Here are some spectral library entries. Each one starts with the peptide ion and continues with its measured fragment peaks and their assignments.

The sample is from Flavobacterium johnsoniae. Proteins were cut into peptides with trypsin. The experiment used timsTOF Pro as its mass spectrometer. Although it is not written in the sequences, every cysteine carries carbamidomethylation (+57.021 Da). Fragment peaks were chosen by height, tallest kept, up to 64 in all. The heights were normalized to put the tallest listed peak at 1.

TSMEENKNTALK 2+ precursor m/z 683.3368
• {302.116, 0.02} "b3-H2O+"
• {432.283, 0.01} "y4+"
• {449.170, 0.01} "b4+"
• {523.776, 0.01} "y9++"
• {546.326, 0.01} "y5+"
• {608.344, 0.03}
• {661.235, 0.01}
• {674.420, 0.03} "y6+"
• {706.344, 0.01}
• {715.290, 0.01}
• {760.265, 0.02}
• {788.469, 0.04} "y7+"
• {820.369, 0.02}
• {917.510, 0.05} "y8+"
• {1029.544, 0.02}
• {1046.548, 0.04} "y9+"
• {1107.483, 0.01}
• {1177.583, 0.11} "y10+"
• {1264.647, 0.06}
• {1347.651, 0.08}
• {1365.668, 1.00} "parent+"
Est. probability: 0.99

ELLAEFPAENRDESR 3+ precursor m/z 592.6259
• {215.142, 0.03} "a2+"
• {243.134, 0.10} "b2+"
• {262.153, 0.05} "y2+"
• {306.162, 0.04}
• {314.181, 0.06}
• {338.210, 0.16} "b3-H2O+"
• {367.194, 0.04}
• {386.213, 0.03}
• {397.102, 0.03}
• {409.243, 0.05} "b4-H2O+"
• {427.196, 0.03}
• {441.618, 0.05}
• {468.554, 0.03}
• {483.217, 0.04}
• {488.729, 0.08} "y8++"
• {501.663, 0.04}
• {506.669, 0.03}
• {521.243, 0.03}
• {567.310, 0.03}
• {570.116, 0.03}
• {571.303, 0.03}
• {571.924, 0.04}
• {585.945, 0.09}
• {588.312, 0.05}
• {598.274, 0.03}
• {599.811, 0.07}
• {602.266, 0.03} "y10-NH3++"
• {611.793, 0.12}
• {666.307, 0.04} "y11-H2O++"
• {677.327, 0.04}
• {691.324, 0.04}
• {694.834, 0.05}
• {702.866, 0.04}
• {711.831, 0.05}
• {717.869, 0.04}
• {746.307, 0.02}
• {749.876, 0.04}
• {750.037, 0.04}
• {765.339, 0.03}
• {767.376, 0.61} "y13++"
• {776.362, 0.08} "y6+"
• {780.400, 0.09}
• {809.380, 0.04}
• {810.475, 0.03}
• {817.364, 0.02}
• {827.377, 0.05}
• {856.352, 0.03}
• {859.524, 0.03}
• {1028.449, 0.02}
• {1056.850, 0.04}
• {1073.502, 0.47} "y9+"
• {1074.477, 0.03}
• {1143.520, 0.02}
• {1144.802, 0.08}
• {1147.438, 0.03}
• {1220.566, 0.66} "y10+"
• {1270.578, 0.03}
• {1332.605, 0.07} "y11-NH3+"
• {1349.613, 0.47} "y11+"
• {1384.603, 0.08}
• {1420.651, 1.00} "y12+"
• {1533.717, 0.11} "y13+"
• {1534.736, 0.20}
• {1773.891, 0.29}
Est. probability: 0.99

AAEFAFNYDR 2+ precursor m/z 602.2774
• {249.133, 0.04}
• {288.131, 0.06}
• {292.130, 0.04}
• {343.162, 0.11}
• {348.155, 0.07} "internal AEF"
• {357.663, 0.05} "y5++"
• {391.197, 0.05}
• {419.180, 0.06}
• {453.211, 0.15} "y3+"
• {466.717, 0.09} "y7++"
• {495.219, 0.04}
• {516.195, 0.05}
• {521.807, 0.04}
• {545.306, 0.05}
• {552.261, 0.06}
• {556.285, 0.08}
• {563.323, 0.04}
• {566.285, 0.05}
• {567.254, 0.33} "y4+"
• {570.296, 0.06}
• {578.224, 0.06}
• {586.152, 0.04}
• {587.736, 0.05}
• {609.272, 0.04}
• {619.312, 0.05}
• {629.278, 0.04}
• {637.308, 0.04}
• {659.327, 0.05}
• {660.360, 0.09}
• {672.358, 0.05}
• {681.831, 0.04}
• {690.331, 0.09}
• {697.301, 0.05} "y5-NH3+"
• {712.289, 0.06}
• {714.321, 1.00} "y5+"
• {719.410, 0.07}
• {723.936, 0.06}
• {737.926, 0.05}
• {742.355, 0.05}
• {749.403, 0.13}
• {762.368, 0.08}
• {774.399, 0.04}
• {785.360, 0.87} "y6+"
• {788.390, 0.06}
• {820.442, 0.10}
• {823.346, 0.05}
• {830.499, 0.07}
• {861.406, 0.05}
• {869.936, 0.04}
• {878.372, 0.04}
• {882.457, 0.04}
• {889.514, 0.04}
• {918.496, 0.09}
• {932.428, 0.49} "y7+"
• {948.576, 0.09}
• {962.452, 0.05}
• {1000.529, 0.06}
• {1006.583, 0.05}
• {1010.459, 0.04}
• {1043.462, 0.09} "y8-H2O+"
• {1061.466, 0.40} "y8+"
• {1186.538, 0.24}
• {1257.512, 0.08}
• {1864.843, 0.14}
Est. probability: 0.99